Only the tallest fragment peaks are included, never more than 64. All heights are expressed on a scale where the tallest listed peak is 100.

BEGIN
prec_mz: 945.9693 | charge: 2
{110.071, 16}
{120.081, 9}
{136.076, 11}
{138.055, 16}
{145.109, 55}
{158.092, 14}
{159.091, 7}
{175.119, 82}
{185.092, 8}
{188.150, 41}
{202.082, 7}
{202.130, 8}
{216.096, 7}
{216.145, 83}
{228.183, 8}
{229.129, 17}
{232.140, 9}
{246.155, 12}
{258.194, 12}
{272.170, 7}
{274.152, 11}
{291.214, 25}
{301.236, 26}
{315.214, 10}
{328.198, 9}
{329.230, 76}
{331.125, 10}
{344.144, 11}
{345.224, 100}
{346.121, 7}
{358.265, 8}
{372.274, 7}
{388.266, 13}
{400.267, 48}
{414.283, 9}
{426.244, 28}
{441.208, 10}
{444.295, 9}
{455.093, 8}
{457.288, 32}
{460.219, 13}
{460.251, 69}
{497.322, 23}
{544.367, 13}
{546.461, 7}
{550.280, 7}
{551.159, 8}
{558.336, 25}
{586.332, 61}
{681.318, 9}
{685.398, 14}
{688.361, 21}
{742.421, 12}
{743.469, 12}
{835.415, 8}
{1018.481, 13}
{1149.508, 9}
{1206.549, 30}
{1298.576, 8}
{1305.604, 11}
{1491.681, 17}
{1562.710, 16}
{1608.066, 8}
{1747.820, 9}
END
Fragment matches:
  175.119 y1
  246.155 y2
  345.224 y3
  460.251 y4
  688.361 y6
  1018.481 y9
  1149.508 y10
  1206.549 y11
  1305.604 y12
  1491.681 y14
  1562.710 y15
  216.145 b1
  329.230 b2
  400.267 b3
  457.288 b4
  586.332 b5
  685.398 b6
  742.421 b7
  158.092 y1-NH3
  229.129 y2-NH3
  328.198 y3-NH3
  188.150 a1
  301.236 a2
  372.274 a3
  558.336 a5
  202.082 internal SN
  331.125 internal SNE
  344.144 internal LDD
  145.109 cleaved tag
Likeliest peptide: [+144.1021]-ALAGEVGMSNELDDVAR - high, 99%
Formula: C75[13C]3H131N22[15N]O29S
Precursor mass error: -1.8 ppm
Share of listed intensity explained: 71%
Cleavages seen: 13 of 16
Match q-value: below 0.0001
From protein: Dynein, axonemal, heavy chain 10 (Dnah10, D3YYQ8)

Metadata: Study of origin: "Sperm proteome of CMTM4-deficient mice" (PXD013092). Biological source: Mus musculus. Recorded for this sample: material: sperm; itraq mix: Cmtm4 knockout and wild type. enzyme=trypsin. Instrument: Q Exactive.